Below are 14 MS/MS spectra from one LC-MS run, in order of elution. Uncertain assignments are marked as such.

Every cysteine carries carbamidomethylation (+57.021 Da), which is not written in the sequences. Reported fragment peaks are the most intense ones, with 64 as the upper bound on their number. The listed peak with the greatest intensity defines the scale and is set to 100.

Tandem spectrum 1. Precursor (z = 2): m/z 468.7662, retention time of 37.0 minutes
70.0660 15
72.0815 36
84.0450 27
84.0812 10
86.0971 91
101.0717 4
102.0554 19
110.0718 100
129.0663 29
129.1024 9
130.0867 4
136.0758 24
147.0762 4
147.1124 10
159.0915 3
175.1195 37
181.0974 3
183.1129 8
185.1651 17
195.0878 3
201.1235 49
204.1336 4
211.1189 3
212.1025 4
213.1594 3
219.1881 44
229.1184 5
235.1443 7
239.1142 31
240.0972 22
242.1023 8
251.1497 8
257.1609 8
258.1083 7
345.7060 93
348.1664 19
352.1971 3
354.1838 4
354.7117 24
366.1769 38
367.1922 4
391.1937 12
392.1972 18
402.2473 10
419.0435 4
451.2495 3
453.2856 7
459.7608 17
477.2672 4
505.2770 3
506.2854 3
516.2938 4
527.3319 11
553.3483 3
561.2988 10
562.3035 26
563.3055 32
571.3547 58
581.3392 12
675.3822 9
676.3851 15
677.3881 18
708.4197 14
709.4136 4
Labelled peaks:
175.1195 → y1
571.3547 → y5
708.4197 → y6
354.7117 → y6++
229.1184 → b2
366.1769 → b3
257.1609 → y2-NH3
453.2856 → y4-NH3
553.3483 → y5-H2O
345.7060 → y6-H2O++
402.2473 → y7-H2O++
348.1664 → b3-H2O
201.1235 → a2
459.7608 → p-H2O++
211.1189 → internal-HT-CO
239.1142 → internal-HT
251.1497 → internal-LH
352.1971 → internal-LHT
70.0660 → immonium P
72.0815 → immonium V
86.0971 → immonium L/I
110.0718 → immonium H
Possible sequences:
#1 DLHTPVVR (medium)
Measured neutral mass: 935.518 Da

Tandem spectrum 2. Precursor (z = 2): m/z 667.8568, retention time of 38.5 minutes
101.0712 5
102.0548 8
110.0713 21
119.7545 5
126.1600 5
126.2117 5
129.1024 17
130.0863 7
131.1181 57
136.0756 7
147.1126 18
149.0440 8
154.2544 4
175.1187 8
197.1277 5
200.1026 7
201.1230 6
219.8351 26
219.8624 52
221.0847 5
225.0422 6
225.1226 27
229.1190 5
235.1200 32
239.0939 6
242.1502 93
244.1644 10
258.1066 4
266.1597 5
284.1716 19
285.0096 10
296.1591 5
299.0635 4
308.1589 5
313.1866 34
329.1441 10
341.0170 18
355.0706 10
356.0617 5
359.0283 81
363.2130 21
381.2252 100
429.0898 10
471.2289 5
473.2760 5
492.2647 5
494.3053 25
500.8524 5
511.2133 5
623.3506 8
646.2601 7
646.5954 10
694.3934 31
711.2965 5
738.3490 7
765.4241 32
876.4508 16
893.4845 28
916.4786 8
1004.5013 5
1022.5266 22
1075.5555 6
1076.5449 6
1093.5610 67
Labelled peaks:
147.1126 → y1
284.1716 → y2
381.2252 → y3
494.3053 → y4
623.3506 → y5
694.3934 → y6
765.4241 → y7
893.4845 → y8
1022.5266 → y9
1093.5610 → y10
242.1502 → b2
313.1866 → b3
129.1024 → y1-H2O
130.0863 → y1-NH3
266.1597 → y2-H2O
363.2130 → y3-H2O
876.4508 → y8-NH3
1075.5555 → y10-H2O
1076.5449 → y10-NH3
225.1226 → b2-NH3
296.1591 → b3-NH3
200.1026 → internal-QA
235.1200 → internal-PH
258.1066 → internal-EQ
329.1441 → internal-QAE
101.0712 → immonium Q
102.0548 → immonium E
110.0713 → immonium H
Possible sequences:
#1 LQAEQAAELPHK (high)
Theoretical neutral mass: 1333.6990 Da
Precursor mass error: +0.0 ppm
Measured neutral mass: 1333.699 Da

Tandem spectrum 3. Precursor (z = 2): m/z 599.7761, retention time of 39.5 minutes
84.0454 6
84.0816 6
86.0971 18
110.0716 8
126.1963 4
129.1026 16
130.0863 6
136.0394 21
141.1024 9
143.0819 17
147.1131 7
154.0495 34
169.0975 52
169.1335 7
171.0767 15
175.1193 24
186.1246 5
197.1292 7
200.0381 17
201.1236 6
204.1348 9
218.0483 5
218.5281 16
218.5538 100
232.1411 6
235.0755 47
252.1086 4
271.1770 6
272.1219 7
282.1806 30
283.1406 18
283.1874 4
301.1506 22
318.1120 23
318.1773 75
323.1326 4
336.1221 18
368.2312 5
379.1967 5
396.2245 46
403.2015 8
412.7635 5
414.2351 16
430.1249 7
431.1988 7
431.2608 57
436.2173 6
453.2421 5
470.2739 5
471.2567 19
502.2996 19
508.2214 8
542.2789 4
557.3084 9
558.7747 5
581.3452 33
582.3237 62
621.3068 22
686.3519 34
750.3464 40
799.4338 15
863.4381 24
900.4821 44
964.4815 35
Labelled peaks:
175.1193 → y1
232.1411 → y2
508.2214 → y4
621.3068 → y5
750.3464 → y6
863.4381 → y7
964.4815 → y8
235.0755 → b2
336.1221 → b3
557.3084 → y5-CH4SO
686.3519 → y6-CH4SO
799.4338 → y7-CH4SO
900.4821 → y8-CH4SO
171.0767 → b2-CH4SO
318.1120 → b3-H2O
431.1988 → b4-H2O
84.0454 → immonium E-H2O
86.0971 → immonium L/I
Possible sequences:
#1 SM(ox)TIEIM(ox)EGR (high)
Theoretical neutral mass: 1197.5370 Da
Precursor mass error: +0.6 ppm
Measured neutral mass: 1197.538 Da

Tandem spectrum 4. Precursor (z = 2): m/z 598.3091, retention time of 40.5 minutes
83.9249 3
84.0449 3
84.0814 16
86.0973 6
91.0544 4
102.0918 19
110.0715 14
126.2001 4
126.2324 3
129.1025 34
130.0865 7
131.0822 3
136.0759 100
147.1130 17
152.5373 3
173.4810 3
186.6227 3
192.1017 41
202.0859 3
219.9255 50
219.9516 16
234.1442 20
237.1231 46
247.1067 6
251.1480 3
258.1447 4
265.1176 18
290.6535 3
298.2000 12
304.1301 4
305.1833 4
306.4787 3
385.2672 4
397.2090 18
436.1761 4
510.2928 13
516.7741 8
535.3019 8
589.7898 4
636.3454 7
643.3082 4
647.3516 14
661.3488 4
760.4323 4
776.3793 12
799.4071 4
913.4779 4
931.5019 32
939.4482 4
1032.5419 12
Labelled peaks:
147.1130 → y1
234.1442 → y2
397.2090 → y3
510.2928 → y4
647.3516 → y5
760.4323 → y6
931.5019 → y8
1032.5419 → y9
516.7741 → y9++
265.1176 → b2
436.1761 → b4
799.4071 → b7
129.1025 → y1-H2O
130.0865 → y1-NH3
913.4779 → y8-H2O
247.1067 → b2-H2O
304.1301 → b3-H2O
237.1231 → a2
589.7898 → p-NH3++
251.1480 → internal-LH
84.0814 → immonium K-NH3
86.0973 → immonium L/I
110.0715 → immonium H
136.0759 → immonium Y
Possible sequences:
#1 YTGNLHLYSK (high)
Theoretical neutral mass: 1194.6033 Da
Precursor mass error: +0.3 ppm
Measured neutral mass: 1194.604 Da

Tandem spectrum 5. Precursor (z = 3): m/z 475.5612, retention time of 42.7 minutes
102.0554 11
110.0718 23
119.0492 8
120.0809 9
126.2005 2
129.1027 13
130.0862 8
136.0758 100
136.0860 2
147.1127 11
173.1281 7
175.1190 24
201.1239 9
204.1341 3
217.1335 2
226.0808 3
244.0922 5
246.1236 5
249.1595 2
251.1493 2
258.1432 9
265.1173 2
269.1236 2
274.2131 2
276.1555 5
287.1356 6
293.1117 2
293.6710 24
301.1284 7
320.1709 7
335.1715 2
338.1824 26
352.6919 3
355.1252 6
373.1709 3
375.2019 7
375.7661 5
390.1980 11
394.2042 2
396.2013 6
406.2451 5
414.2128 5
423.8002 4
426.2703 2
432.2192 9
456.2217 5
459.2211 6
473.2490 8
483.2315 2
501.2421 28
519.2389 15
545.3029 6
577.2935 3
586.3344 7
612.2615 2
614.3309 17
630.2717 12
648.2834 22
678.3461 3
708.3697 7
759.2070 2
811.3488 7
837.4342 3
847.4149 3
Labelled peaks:
147.1127 → y1
276.1555 → y2
390.1980 → y3
519.2389 → y4
648.2834 → y5
811.3488 → y6
201.1239 → b2
338.1824 → b3
501.2421 → b4
614.3309 → b5
129.1027 → y1-H2O
130.0862 → y1-NH3
258.1432 → y2-H2O
373.1709 → y3-NH3
630.2717 → y5-H2O
320.1709 → b3-H2O
483.2315 → b4-H2O
173.1281 → a2
473.2490 → a4
586.3344 → a5
226.0808 → internal-EN-H2O
244.0922 → internal-EN
251.1493 → internal-LH
265.1173 → internal-YE-CO
293.1117 → internal-YE
301.1284 → internal-HY
414.2128 → internal-LHY
102.0554 → immonium E
110.0718 → immonium H
136.0758 → immonium Y
Possible sequences:
#1 SLHYLYEENEK (high)
Theoretical neutral mass: 1423.6620 Da
Precursor mass error: -0.1 ppm
Measured neutral mass: 1423.662 Da

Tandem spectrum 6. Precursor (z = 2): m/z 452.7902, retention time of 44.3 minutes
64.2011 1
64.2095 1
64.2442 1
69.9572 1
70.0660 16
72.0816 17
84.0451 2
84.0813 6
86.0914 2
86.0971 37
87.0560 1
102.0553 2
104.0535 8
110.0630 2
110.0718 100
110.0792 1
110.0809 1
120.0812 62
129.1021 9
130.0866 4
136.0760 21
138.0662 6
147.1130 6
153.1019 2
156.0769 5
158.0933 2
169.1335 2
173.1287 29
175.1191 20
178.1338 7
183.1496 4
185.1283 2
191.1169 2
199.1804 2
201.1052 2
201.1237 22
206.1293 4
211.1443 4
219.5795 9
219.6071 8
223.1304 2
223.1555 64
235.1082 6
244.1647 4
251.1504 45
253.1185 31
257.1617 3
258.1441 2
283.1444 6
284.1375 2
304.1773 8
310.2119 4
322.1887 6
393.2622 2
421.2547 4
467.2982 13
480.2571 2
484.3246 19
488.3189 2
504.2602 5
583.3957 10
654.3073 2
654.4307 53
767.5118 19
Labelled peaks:
175.1191 → y1
484.3246 → y4
583.3957 → y5
654.4307 → y6
767.5118 → y7
251.1504 → b2
322.1887 → b3
421.2547 → b4
158.0933 → y1-NH3
257.1617 → y2-NH3
467.2982 → y4-NH3
304.1773 → b3-H2O
223.1555 → a2
393.2622 → a4
183.1496 → internal-PL-CO
185.1283 → internal-LA
211.1443 → internal-PL
310.2119 → internal-VPL
70.0660 → immonium P
72.0816 → immonium V
86.0971 → immonium L/I
110.0718 → immonium H
Possible sequences:
#1 HLAVPLVR (high)
Theoretical neutral mass: 903.5654 Da
Precursor mass error: +0.5 ppm
Measured neutral mass: 903.566 Da

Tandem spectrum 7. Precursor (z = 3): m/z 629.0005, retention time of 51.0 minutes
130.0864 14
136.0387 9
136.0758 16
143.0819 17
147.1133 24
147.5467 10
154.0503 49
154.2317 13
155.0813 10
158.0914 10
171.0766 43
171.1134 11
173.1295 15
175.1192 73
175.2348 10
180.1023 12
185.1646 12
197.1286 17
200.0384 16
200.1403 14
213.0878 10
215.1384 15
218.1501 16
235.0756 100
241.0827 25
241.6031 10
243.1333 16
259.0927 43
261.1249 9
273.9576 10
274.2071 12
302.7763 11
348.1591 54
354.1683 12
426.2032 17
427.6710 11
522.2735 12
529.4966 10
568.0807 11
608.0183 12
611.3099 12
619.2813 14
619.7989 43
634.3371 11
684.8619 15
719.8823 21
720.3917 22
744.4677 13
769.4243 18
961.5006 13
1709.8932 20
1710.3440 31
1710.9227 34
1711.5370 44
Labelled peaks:
147.1133 → y1
218.1501 → y2
744.4677 → y8
719.8823 → y15++
769.4243 → y16++
235.0756 → b2
348.1591 → b3
130.0864 → y1-NH3
200.1403 → y2-H2O
171.0766 → b2-CH4SO
Possible sequences:
#1 SM(ox)LVATAEANHLTAVAAAK (fairly high)
Theoretical neutral mass: 1883.9775 Da
Precursor mass error: +1.2 ppm
Measured neutral mass: 1883.980 Da

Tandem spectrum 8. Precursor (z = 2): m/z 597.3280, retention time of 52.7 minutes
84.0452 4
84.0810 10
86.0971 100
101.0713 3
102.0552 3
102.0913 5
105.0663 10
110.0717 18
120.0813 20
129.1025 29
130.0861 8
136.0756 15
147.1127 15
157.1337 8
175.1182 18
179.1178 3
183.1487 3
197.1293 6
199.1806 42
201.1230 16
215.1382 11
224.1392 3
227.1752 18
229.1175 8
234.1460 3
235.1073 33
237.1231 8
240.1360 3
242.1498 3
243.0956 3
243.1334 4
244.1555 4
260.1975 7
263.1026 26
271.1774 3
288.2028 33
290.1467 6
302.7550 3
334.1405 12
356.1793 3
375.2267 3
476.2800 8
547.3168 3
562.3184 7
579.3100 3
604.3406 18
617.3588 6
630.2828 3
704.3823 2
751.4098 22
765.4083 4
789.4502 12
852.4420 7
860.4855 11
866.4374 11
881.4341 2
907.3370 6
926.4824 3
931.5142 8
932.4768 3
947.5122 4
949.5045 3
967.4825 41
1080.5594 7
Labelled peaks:
175.1182 → y1
476.2800 → y4
547.3168 → y5
604.3406 → y6
751.4098 → y7
866.4374 → y8
967.4825 → y9
1080.5594 → y10
227.1752 → b2
199.1806 → a2
197.1293 → internal-LT-H2O
201.1230 → internal-TV
215.1382 → internal-LT
235.1073 → internal-DF-CO
263.1026 → internal-DF
86.0971 → immonium L/I
120.0813 → immonium F
Possible sequences:
#1 ILTDFGATVTR (high)
Theoretical neutral mass: 1192.6452 Da
Precursor mass error: -3.1 ppm
Measured neutral mass: 1192.641 Da

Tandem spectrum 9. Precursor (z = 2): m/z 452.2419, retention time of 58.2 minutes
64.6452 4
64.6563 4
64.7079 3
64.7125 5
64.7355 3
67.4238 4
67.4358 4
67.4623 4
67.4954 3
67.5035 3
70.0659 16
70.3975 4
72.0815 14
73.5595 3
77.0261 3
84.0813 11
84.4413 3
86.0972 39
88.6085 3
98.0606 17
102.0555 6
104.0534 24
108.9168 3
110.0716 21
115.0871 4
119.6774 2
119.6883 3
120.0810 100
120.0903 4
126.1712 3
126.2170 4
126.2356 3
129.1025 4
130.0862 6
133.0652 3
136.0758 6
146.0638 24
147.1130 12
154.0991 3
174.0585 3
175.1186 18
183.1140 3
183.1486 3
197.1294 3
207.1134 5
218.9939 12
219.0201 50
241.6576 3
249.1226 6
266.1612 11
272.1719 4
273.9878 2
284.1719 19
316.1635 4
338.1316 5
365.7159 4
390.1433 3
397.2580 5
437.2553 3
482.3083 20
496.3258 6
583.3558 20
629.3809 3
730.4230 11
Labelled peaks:
147.1130 → y1
284.1719 → y2
397.2580 → y3
496.3258 → y4
583.3558 → y5
730.4230 → y6
365.7159 → y6++
174.0585 → b1
129.1025 → y1-H2O
130.0862 → y1-NH3
266.1612 → y2-H2O
146.0638 → a1
72.0815 → immonium V
84.0813 → immonium K-NH3
86.0972 → immonium L/I
104.0534 → immonium M
110.0716 → immonium H
120.0810 → immonium F
Possible sequences:
#1 (ac)-MFSVLHK (high)
Theoretical neutral mass: 902.4684 Da
Precursor mass error: +0.9 ppm
Measured neutral mass: 902.469 Da

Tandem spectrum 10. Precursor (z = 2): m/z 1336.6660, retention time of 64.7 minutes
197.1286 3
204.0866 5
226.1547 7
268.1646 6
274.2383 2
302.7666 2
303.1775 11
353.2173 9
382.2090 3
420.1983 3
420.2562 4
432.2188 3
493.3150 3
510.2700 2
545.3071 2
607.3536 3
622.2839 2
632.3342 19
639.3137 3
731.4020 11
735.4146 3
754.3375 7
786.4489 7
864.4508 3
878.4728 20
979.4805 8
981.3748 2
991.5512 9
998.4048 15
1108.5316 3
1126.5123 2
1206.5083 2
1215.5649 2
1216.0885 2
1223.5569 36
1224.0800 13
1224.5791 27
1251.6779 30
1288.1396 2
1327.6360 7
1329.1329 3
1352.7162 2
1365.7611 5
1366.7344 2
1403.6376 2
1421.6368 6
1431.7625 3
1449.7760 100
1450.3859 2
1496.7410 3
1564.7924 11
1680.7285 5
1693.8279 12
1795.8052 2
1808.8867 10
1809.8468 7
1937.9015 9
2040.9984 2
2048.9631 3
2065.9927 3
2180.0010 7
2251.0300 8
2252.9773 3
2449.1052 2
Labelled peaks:
303.1775 → y2
432.2188 → y3
545.3071 → y4
632.3342 → y5
731.4020 → y6
878.4728 → y7
991.5512 → y8
1251.6779 → y10
1352.7162 → y11
1449.7760 → y12
1564.7924 → y13
1693.8279 → y14
1808.8867 → y15
1937.9015 → y16
2065.9927 → y17
2180.0010 → y18
2251.0300 → y19
1224.0800 → y21++
1288.1396 → y22++
226.1547 → b2
493.3150 → b5
607.3536 → b6
735.4146 → b7
864.4508 → b8
979.4805 → b9
1108.5316 → b10
1223.5569 → b11
1421.6368 → b13
2040.9984 → b18
1431.7625 → y12-H2O
2048.9631 → y17-NH3
1215.5649 → y21-NH3++
1206.5083 → b11-NH3
1403.6376 → b13-H2O
1327.6360 → p-H2O++
197.1286 → internal-PV
268.1646 → internal-PVA
382.2090 → internal-PVAN
1224.5791 → y21++ isotope
Possible sequences:
#1 PKPVANQEDEDPTPYLFVSLEQR (high)
Theoretical neutral mass: 2671.3130 Da
Precursor mass error: +1.7 ppm
Measured neutral mass: 2671.317 Da

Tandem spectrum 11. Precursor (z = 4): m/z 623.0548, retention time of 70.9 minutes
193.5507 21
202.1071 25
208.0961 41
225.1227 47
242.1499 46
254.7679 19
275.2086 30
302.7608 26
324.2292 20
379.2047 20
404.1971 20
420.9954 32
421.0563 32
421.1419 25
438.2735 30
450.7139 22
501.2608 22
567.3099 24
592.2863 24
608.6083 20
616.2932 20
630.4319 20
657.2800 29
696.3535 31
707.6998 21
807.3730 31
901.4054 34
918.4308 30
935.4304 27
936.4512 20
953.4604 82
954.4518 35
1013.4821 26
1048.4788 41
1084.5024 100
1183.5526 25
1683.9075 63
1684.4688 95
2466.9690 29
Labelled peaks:
275.2086 → y2
438.2735 → y3
567.3099 → y4
696.3535 → y5
953.4604 → y7
1084.5024 → y8
1183.5526 → y9
592.2863 → y9++
242.1499 → b2
807.3730 → y6-NH3
404.1971 → y6-NH3++
935.4304 → y7-H2O
225.1227 → b2-NH3
Possible sequences:
#1 LQQFFNHIMFVMEQEEYKK (fairly high)
Theoretical neutral mass: 2488.1919 Da
Precursor mass error: -0.7 ppm
Measured neutral mass: 2488.190 Da

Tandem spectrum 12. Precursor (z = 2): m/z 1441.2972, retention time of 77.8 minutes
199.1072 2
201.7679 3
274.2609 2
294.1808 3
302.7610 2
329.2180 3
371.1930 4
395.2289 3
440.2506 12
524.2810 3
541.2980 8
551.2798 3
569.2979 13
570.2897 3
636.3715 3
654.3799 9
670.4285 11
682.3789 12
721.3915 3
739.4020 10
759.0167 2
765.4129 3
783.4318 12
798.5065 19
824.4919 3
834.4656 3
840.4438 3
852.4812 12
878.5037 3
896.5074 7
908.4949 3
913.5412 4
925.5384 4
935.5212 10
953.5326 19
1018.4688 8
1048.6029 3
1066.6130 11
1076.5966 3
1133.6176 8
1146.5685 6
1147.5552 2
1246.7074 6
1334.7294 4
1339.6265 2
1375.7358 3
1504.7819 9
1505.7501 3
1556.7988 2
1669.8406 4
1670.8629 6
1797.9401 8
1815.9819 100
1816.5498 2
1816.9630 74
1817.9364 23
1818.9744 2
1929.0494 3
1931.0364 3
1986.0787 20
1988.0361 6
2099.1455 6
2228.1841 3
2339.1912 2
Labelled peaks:
798.5065 → y7
913.5412 → y8
1076.5966 → y9
1133.6176 → y10
1246.7074 → y11
1375.7358 → y12
1504.7819 → y13
1815.9819 → y16
908.4949 → y16++
1929.0494 → y17
1986.0787 → y18
2099.1455 → y19
2228.1841 → y20
654.3799 → b6
783.4318 → b7
896.5074 → b8
953.5326 → b9
1066.6130 → b10
1797.9401 → y16-H2O
294.1808 → b3-H2O
395.2289 → b4-H2O
636.3715 → b6-H2O
765.4129 → b7-H2O
878.5037 → b8-H2O
935.5212 → b9-H2O
1048.6029 → b10-H2O
925.5384 → a9
199.1072 → internal-TP
371.1930 → internal-LQE
440.2506 → internal-PTLQ
682.3789 → internal-PTLQEL
Possible sequences:
#1 ITPTLQELGIPTIEELGYDKPELALK (fairly high)
Theoretical neutral mass: 2880.5736 Da
Precursor mass error: +2.2 ppm
Measured neutral mass: 2880.580 Da

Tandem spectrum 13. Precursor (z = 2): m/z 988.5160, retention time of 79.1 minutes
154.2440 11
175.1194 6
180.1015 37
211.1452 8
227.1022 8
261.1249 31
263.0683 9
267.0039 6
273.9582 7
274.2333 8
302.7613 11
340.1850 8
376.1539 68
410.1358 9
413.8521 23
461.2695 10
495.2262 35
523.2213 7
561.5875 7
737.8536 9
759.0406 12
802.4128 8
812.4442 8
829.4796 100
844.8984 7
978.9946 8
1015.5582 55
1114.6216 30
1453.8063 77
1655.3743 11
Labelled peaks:
461.2695 → y4
829.4796 → y8
1015.5582 → y9
1114.6216 → y10
1453.8063 → y13
261.1249 → b2
376.1539 → b3
523.2213 → b4
812.4442 → y8-NH3
495.2262 → a4
227.1022 → internal-PE
263.0683 → internal-M(ox)D
340.1850 → internal-PEI
410.1358 → internal-M(ox)DF
Possible sequences:
#1 LM(ox)DFPEIVWPSALNSLK (fairly high)
Theoretical neutral mass: 1975.0125 Da
Precursor mass error: +2.5 ppm
Measured neutral mass: 1975.017 Da

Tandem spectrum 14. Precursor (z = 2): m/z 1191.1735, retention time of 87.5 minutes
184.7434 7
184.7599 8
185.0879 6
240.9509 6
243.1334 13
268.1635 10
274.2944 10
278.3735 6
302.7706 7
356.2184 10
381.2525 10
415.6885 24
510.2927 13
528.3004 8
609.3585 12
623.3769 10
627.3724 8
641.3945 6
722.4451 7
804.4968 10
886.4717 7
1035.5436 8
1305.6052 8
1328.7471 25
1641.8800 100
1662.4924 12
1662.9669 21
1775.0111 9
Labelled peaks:
804.4968 → y8
1328.7471 → y14
1641.8800 → y17
243.1334 → b2
356.2184 → b3
528.3004 → b5
641.3945 → b6
510.2927 → b5-H2O
623.3769 → b6-H2O
722.4451 → b7-H2O
Possible sequences:
#1 IELATLVPSEPAADAVGAIAVVFK (fairly high)
Theoretical neutral mass: 2380.3254 Da
Precursor mass error: +3.0 ppm
Measured neutral mass: 2380.332 Da

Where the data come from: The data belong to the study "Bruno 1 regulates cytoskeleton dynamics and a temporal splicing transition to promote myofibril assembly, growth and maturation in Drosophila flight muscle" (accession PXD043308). The sample originates from Drosophila melanogaster. Sample conditions: material: flight muscle. Digestion protease: trypsin. Measured on Q Exactive HF (HCD).